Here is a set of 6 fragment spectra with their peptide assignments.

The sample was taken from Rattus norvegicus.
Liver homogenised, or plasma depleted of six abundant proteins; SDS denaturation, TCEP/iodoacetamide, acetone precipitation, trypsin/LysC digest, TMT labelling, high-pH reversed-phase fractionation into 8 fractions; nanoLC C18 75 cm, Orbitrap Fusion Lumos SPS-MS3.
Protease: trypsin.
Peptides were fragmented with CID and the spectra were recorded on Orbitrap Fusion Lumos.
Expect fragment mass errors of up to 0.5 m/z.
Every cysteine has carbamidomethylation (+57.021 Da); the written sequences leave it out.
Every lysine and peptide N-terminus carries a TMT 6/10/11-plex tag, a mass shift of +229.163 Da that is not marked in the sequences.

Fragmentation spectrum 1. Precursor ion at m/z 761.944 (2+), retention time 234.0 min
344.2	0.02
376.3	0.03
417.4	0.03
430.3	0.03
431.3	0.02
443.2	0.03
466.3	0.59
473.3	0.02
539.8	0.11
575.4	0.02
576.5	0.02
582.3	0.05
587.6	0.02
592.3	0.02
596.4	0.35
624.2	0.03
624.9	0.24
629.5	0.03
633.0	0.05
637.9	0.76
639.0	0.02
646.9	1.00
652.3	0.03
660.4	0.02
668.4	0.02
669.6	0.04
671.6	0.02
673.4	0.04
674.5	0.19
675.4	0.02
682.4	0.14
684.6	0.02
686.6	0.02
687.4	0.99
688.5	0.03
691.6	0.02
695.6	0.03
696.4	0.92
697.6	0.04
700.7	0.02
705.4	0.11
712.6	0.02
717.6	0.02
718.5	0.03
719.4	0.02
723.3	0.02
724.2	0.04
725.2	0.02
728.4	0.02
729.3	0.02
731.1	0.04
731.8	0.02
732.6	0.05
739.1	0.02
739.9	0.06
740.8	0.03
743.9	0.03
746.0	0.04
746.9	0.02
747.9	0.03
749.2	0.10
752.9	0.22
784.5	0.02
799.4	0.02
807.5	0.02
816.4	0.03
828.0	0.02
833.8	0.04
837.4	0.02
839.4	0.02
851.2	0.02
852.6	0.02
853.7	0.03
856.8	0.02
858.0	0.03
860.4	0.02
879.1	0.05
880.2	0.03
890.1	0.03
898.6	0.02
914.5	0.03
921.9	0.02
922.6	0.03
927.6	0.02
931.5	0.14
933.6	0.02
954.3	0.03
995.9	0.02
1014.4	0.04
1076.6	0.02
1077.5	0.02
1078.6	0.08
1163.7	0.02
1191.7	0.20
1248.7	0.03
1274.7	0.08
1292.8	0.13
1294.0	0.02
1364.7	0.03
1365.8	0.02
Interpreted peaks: {"473.3": "b2 +SR", "669.6": "b4 +PV", "816.4": "b5 +F", "931.5": "b6 +D", "466.3": "b6(2+)", "1078.6": "b7 +F", "539.8": "b7(2+)", "1191.7": "b8 +L", "596.4": "b8(2+)", "1292.8": "b9 +T", "646.9": "b9(2+)", "696.4": "b10(2+) +V", "652.3": "b4-NH3", "914.5": "b6-NH3", "1274.7": "b9-H2O", "637.9": "b9-H2O(2+)", "687.4": "b10-H2O(2+)", "1163.7": "a8", "752.9": "p-H2O(2+)", "1294.0": "b9 isotope"}
Ranking:
1) SRPVFDFLTVL, probability 99%
Chemical formula: C70[13C]4H116N15[15N]O18
Calculated mass: 1521.8758 Da
Cleavages seen: 8 of 10

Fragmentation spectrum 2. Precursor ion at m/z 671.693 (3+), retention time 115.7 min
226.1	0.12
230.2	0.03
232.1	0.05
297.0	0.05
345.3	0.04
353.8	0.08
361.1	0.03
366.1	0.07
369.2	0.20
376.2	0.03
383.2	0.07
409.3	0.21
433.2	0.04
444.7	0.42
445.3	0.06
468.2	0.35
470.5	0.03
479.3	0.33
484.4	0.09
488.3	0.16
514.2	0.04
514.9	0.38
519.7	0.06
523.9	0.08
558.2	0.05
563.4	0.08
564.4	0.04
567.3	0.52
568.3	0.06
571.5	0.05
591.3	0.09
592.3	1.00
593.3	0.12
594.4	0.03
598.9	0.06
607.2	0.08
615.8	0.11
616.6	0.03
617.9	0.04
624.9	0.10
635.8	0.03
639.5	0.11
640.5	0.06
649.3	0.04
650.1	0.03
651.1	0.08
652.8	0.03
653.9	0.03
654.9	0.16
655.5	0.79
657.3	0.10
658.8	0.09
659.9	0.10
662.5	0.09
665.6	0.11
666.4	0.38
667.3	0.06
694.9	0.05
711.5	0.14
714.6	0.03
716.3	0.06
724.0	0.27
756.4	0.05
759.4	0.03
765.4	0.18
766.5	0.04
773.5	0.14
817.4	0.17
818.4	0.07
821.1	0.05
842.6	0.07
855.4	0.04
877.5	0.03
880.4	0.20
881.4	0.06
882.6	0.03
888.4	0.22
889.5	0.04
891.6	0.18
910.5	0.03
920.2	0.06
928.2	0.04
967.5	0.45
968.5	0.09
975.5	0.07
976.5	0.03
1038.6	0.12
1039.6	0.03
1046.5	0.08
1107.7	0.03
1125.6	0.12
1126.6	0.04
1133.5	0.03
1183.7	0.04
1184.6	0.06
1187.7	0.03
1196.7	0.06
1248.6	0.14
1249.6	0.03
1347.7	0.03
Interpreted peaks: {"232.1": "y2 +GR", "369.2": "y3 +H", "468.2": "y4 +V", "567.3": "y5 +V", "666.4": "y6 +V", "765.4": "y7 +V", "383.2": "y7(2+)", "880.4": "y8 +D", "967.5": "y9 +S", "484.4": "y9(2+)", "1038.6": "y10 +A", "519.7": "y10(2+)", "1125.6": "y11 +S", "563.4": "y11(2+)", "1196.7": "y12 +A", "598.9": "y12(2+)", "711.5": "y14(2+) +PQ", "445.3": "b3 +SAG", "592.3": "b4 +F", "817.4": "b6 +PQ", "409.3": "b6(2+)", "888.4": "b7 +A", "444.7": "b7(2+)", "975.5": "b8 +S", "488.3": "b8(2+)", "1046.5": "b9 +A", "1133.5": "b10 +S", "1248.6": "b11 +D", "624.9": "b11(2+)", "1347.7": "b12 +V", "724.0": "b13(2+) +V", "773.5": "b14(2+) +V", "891.6": "b16(2+) +VH", "649.3": "y6-NH3", "514.9": "b9-H2O(2+)", "615.8": "b11-H2O(2+)", "568.3": "y5 isotope", "593.3": "b4 isotope", "667.3": "y6 isotope", "766.5": "y7 isotope", "818.4": "b6 isotope", "881.4": "y8 isotope", "889.5": "b7 isotope", "968.5": "y9 isotope", "976.5": "b8 isotope", "1039.6": "y10 isotope", "1126.6": "y11 isotope", "1249.6": "b11 isotope"}
Ranking:
1) SAGFPQASASDVVVVHGR, probability 99%
Chemical formula: C85[13C]4H142N25[15N]O27
Calculated mass: 2012.0642 Da
Cleavages seen: 13 of 17

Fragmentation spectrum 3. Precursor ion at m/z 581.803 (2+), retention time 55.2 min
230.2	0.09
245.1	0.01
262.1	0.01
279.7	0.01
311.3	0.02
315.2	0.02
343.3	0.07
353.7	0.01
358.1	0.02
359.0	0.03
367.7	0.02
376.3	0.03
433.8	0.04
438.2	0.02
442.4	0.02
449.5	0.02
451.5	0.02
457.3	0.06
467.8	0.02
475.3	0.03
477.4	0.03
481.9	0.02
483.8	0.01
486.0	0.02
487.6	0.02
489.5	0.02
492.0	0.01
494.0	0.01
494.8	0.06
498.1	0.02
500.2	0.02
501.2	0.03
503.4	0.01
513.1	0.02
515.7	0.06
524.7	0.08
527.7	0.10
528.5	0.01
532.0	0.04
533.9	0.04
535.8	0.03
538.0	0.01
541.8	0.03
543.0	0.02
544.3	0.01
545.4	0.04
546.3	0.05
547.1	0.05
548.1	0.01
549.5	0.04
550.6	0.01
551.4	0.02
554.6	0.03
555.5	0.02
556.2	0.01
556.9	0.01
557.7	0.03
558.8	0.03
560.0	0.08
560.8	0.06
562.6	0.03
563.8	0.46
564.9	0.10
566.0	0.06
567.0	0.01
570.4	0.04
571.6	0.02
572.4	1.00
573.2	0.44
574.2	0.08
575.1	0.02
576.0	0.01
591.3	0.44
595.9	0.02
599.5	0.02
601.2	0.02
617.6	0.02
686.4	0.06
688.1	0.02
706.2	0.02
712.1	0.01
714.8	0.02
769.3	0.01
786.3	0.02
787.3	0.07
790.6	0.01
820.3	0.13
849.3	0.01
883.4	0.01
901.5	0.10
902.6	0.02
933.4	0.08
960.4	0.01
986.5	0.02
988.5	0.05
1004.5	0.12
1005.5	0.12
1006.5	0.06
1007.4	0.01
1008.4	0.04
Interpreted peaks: {"376.3": "y3 +NSR", "591.3": "y5 +NT", "706.2": "y6 +D", "820.3": "y7 +N", "343.3": "b1 +I", "457.3": "b2 +N", "572.4": "b3 +D", "686.4": "b4 +N", "787.3": "b5 +T", "901.5": "b6 +N", "988.5": "b7 +S", "230.2": "y4-H2O(2+)", "902.6": "b6 isotope"}
Ranking:
1) INDNTNSR, probability 99%
Chemical formula: C43[13C]4H80N15[15N]O18
Calculated mass: 1161.5941 Da
Cleavages seen: 7 of 7

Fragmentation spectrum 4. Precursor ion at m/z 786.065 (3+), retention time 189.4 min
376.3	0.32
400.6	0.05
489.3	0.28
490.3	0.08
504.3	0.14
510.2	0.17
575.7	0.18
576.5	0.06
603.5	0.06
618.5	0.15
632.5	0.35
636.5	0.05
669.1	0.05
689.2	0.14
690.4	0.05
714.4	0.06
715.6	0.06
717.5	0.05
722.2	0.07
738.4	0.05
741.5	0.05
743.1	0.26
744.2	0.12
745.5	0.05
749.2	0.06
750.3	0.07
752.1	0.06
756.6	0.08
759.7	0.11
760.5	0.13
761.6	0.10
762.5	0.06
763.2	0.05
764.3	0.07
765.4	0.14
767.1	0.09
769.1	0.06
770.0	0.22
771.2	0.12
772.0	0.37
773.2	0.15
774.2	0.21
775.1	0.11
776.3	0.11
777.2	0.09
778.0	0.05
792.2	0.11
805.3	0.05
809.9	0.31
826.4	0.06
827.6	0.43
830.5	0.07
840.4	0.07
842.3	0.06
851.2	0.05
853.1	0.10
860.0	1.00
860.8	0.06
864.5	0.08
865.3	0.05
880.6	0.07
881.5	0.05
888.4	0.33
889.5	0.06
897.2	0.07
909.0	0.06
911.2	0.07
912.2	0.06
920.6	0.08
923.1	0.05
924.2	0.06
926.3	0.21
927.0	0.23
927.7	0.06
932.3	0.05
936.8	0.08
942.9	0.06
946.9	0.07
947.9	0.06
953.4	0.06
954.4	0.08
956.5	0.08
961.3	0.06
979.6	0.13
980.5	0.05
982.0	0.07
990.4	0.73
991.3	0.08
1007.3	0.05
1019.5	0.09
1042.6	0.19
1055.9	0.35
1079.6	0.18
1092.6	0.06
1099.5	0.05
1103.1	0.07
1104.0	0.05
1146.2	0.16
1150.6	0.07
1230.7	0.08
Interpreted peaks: {"376.3": "y1 +K", "504.3": "y2 +Q", "864.5": "y5 +DNM", "979.6": "y6 +D", "1092.6": "y7 +L", "603.5": "y8(2+) +I", "489.3": "b2 +CV", "920.6": "b6", "1019.5": "b7 +V", "1150.6": "b8 +M", "575.7": "b8(2+)", "632.5": "b9(2+) +I", "689.2": "b10(2+) +L", "990.4": "b15(2+)", "865.3": "y5 isotope", "980.5": "y6 isotope"}
Ranking:
1) CVPGYNVMILDDNMQK via the M+1 peak, probability 90%
Chemical formula: C96[13C]8H169N23[15N]2O30S3
Calculated mass: 2354.1838 Da
Cleavages seen: 9 of 15
Species: Rattus norvegicus

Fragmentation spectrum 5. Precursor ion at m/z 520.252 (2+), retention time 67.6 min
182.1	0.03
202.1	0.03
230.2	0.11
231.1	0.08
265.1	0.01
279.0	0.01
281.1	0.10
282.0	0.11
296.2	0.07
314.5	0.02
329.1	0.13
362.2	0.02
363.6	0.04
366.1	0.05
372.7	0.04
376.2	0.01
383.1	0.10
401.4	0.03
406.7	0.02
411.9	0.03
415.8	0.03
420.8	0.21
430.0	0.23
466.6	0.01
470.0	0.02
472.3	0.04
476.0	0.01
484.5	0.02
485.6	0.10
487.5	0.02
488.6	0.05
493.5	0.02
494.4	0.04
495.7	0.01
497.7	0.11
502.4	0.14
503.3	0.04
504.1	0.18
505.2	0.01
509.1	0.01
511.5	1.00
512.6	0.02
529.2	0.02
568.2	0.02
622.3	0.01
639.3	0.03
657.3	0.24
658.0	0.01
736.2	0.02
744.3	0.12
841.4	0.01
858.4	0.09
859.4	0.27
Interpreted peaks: {"182.1": "y1 +Y", "296.2": "y2 +N", "383.1": "y3 +S", "568.2": "y5 +GQ", "472.3": "b3 +GNA", "657.3": "b5 +GQ", "744.3": "b6 +S", "858.4": "b7 +N", "366.1": "y3-NH3", "511.5": "p-H2O(2+)"}
Ranking:
1) GNAGQSNY, probability 99%
Chemical formula: C40[13C]4H67N12[15N]O16
Calculated mass: 1038.4933 Da
Cleavages seen: 4 of 7
Species: Rattus norvegicus

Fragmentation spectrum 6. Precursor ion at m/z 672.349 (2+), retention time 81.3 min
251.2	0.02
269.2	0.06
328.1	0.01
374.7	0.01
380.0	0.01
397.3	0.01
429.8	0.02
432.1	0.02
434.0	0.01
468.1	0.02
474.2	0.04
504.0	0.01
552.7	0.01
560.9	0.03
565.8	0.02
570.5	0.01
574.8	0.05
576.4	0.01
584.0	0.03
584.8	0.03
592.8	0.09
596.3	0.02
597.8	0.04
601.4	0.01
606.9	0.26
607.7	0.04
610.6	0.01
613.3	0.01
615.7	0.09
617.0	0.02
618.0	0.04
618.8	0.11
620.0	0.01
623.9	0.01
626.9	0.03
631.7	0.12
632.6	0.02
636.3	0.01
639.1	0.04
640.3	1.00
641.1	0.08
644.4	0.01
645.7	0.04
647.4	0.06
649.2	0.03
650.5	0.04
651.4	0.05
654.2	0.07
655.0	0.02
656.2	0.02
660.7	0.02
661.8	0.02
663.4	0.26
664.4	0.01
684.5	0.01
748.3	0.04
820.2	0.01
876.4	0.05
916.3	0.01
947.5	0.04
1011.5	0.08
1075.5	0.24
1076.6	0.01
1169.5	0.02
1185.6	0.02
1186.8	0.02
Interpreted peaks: {"269.2": "y2 +HL", "468.1": "y4 +AQ", "748.3": "b6", "876.4": "b7 +Q", "947.5": "b8 +A", "1075.5": "b9 +Q", "606.9": "b10(2+) +H", "251.2": "y2-H2O", "650.5": "y6-NH3", "663.4": "p-H2O(2+)", "1076.6": "b9 isotope"}
Ranking:
1) AGM(+15.99)ATAQAQHL, probability 99%
Chemical formula: C53[13C]4H95N16[15N]O18S
Calculated mass: 1342.6866 Da
Cleavages seen: 5 of 10
Species: Rattus norvegicus